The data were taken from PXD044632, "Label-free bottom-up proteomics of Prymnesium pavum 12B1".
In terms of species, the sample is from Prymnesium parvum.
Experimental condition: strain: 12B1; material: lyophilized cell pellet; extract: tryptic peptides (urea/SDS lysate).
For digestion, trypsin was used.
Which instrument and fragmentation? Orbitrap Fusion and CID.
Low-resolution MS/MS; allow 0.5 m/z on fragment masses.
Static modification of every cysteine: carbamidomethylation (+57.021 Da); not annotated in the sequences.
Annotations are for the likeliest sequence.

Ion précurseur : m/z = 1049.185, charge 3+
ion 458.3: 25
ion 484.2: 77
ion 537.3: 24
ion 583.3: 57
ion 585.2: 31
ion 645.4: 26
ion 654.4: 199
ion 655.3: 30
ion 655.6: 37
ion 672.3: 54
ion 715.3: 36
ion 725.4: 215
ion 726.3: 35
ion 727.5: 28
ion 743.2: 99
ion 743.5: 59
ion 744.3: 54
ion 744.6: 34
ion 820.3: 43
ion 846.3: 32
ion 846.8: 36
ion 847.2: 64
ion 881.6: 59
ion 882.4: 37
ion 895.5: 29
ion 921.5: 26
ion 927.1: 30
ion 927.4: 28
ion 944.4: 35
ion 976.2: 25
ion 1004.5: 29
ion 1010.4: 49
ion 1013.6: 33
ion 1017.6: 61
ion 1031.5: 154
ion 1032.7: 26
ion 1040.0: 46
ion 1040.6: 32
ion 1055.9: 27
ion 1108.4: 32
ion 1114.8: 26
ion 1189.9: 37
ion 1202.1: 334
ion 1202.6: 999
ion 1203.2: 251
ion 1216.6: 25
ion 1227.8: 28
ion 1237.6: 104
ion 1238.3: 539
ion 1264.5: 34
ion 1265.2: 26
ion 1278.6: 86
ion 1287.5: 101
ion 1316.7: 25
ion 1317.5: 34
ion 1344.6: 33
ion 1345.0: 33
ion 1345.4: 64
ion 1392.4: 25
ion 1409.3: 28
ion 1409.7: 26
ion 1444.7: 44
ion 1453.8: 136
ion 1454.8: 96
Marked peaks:
1316.7 y12
927.1 y17^2
1202.6 y23^2
1237.6 y24^2
1287.5 y25^2
1344.6 y26^2
1409.3 y27^2
1444.7 y28^2
458.3 b5
672.3 b7
743.2 b8
654.4 b7-H2O
725.4 b8-H2O
655.3 b7-H2O isotope
726.3 b8-H2O isotope
Possible peptides:
- ASVAEDVAPPVGAELRPAVEPEEGEGEALEK | 0.90
Mods: none
Calculated monoisotopic mass: 3144.5463 Da
Explained intensity: 39%
Source protein: Uncharacterized protein (AB1Y20_009792, A0AB34K6Y2)
Neutral mass: 3144.533 Da
Residues whose order the peaks leave open: A1-V3, P9-E14, L15-V19, E20-K31